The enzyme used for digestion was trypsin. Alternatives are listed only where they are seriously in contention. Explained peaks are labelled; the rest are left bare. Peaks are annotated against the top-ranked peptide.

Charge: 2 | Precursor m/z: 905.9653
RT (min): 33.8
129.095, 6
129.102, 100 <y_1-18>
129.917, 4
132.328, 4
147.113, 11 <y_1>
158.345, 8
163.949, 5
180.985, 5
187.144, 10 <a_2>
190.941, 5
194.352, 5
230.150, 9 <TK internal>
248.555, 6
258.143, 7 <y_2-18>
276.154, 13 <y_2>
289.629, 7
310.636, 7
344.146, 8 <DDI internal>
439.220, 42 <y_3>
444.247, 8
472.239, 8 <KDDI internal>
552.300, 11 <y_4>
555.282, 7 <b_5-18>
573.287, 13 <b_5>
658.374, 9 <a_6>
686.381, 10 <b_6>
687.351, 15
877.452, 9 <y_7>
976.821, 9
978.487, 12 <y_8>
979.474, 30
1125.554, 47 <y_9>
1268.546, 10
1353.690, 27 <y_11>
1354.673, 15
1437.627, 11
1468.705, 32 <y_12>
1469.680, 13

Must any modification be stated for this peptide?
No modifications to list.

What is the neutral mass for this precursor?
1809.916 Da. Working: subtract the proton mass 1.00728 from the m/z, then multiply by 2.

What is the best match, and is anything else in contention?
ITKDDIFTSTHIYEK
How sure: near certain, 99%
Could also be: none in contention

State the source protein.
Bifunctional DNA-directed RNA polymerase subunit beta-beta' (rpoBC, O25806, Helicobacter pylori), residues 832 to 846.